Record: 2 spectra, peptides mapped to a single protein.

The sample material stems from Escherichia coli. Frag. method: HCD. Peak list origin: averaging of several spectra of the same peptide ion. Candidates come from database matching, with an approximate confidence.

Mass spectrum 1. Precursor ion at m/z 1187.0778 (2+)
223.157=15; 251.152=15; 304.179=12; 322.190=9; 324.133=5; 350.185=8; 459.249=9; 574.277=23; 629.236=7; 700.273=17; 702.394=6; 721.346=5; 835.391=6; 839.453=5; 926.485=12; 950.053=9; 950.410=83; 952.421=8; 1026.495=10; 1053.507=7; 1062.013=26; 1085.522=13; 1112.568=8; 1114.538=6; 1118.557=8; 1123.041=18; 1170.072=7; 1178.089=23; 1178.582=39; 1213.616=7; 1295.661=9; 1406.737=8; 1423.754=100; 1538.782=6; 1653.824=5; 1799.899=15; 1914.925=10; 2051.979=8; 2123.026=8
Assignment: HIAHDFNDPLTWSHNRVEGK
Confidence: 99%
Competing matches: none close
Marked peaks: 223.157 a2, 251.152 b2, 304.179 b3-H2O, 322.190 b3, 324.133 int. AHD, 459.249 b4, 574.277 b5, 702.394 y6, 721.346 b6, 835.391 b7, 839.453 y7, 926.485 y8, 950.410 b8, 1026.495 y17++, 1053.507 y18-NH3++, 1062.013 y18++, 1085.522 b18++, 1112.568 y9, 1118.557 y19++, 1178.089 parent-H2O++, 1178.582 parent-NH3++, 1213.616 y10, 1406.737 y12-NH3, 1423.754 y12, 1538.782 y13, 1799.899 y15, 1914.925 y16, 2051.979 y17, 2123.026 y18

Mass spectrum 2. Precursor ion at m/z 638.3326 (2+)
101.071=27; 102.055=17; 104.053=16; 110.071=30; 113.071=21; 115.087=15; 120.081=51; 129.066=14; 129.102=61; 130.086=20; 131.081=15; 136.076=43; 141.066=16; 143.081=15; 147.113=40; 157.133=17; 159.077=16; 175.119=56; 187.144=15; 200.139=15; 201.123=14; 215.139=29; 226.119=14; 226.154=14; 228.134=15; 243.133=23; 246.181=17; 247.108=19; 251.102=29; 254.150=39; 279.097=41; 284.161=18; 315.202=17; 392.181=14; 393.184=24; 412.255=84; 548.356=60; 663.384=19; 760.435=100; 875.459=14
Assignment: GTLEDPN[Deamidated]LFIR
Confidence: 99%
Competing matches: none close
Marked peaks: 102.055 immonium E, 120.081 immonium F, 131.081 a2, 141.066 b2-H2O, 159.077 b2, 175.119 y1, 254.150 b3-H2O, 548.356 y4, 663.384 y5, 760.435 y6, 875.459 y7

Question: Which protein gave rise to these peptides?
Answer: Chaperone protein HtpG (htpG, P0A6Z3).

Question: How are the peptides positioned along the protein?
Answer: HIAHDFNDPLTWSHNRVEGK (252-271), GTLEDPNLFIR (606-616).

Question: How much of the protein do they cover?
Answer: 31/624 residues (5%).